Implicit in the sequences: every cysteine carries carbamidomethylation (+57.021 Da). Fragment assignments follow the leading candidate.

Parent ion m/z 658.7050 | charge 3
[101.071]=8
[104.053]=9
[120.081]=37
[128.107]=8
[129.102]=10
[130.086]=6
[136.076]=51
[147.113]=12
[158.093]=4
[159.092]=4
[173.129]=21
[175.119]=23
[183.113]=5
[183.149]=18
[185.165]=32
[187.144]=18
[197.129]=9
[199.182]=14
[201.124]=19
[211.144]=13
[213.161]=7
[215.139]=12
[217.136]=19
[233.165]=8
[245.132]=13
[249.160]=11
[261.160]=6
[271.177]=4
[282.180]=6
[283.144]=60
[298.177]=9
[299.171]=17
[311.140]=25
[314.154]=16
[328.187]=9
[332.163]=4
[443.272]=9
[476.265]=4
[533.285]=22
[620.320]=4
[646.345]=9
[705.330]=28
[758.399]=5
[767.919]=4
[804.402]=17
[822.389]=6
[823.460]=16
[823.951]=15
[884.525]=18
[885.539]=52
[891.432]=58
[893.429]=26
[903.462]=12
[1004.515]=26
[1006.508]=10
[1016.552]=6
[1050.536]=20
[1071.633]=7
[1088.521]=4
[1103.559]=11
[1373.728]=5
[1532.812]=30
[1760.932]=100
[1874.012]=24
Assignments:
y1 +K: 147.113
y8: 903.462
y9 +F: 1050.536
b2 +VT: 201.124
b10: 1071.633
y1-H2O: 129.102
y1-NH3: 130.086
b2-H2O: 183.113
a2: 173.129
immonium Q: 101.071
immonium F: 120.081
immonium Y: 136.076
Possible identities: {"VTITVSPLLFGYGHTIQK": "about even, 60%"}
Precursor neutral mass: 1973.093 Da

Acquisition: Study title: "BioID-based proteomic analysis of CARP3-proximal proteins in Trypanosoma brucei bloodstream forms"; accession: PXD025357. The sample was sourced from Trypanosoma brucei. The sample: material: cells; time: bloodstream form. Proteins were digested with trypsin. The spectra were recorded on Q Exactive. Where isotope peaks gave a fragment's charge, it was converted to its singly charged m/z.